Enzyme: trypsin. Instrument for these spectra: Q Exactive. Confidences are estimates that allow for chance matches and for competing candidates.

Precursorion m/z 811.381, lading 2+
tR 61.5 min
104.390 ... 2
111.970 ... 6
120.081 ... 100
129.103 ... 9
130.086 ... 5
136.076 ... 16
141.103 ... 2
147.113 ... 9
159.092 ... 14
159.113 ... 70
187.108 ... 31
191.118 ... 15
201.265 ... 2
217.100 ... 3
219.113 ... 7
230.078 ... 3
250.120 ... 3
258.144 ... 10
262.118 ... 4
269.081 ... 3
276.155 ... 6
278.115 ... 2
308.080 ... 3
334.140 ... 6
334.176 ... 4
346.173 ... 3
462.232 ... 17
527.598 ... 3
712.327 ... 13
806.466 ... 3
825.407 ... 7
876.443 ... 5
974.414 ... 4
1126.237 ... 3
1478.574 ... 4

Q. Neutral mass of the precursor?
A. Neutral mass: 1620.747 Da; formula: (m/z − 1.00728) × 2.

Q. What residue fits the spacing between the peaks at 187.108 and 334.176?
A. Difference 147.068, in line with phenylalanine (F) (residue mass 147.068).

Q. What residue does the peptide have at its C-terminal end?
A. Lysine, written K.

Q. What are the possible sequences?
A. {"SVFADNYLSYWEK": "very strong, 99%"}

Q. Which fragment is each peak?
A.
F immonium 120.081
y1-H2O 129.103
y1-NH3 130.086
Y immonium 136.076
y1 147.113
W immonium 159.092
a2 159.113
b2 187.108
FA-CO internal 191.118
FA internal 219.113
DN internal 230.078
NY-CO internal 250.120
y2-H2O 258.144
y2 276.155
NY internal 278.115
FAD internal 334.140
b3 334.176
y3 462.232
y5 712.327
y6 825.407

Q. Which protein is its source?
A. Thiamine ABC transporter thiamine-binding protein (TPE_0301, S5ZJR9, Treponema pedis), residues 187 to 199.

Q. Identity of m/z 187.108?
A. m/z 187.108 corresponds to b2, i.e. the first 2 residues (SV), charge 1+.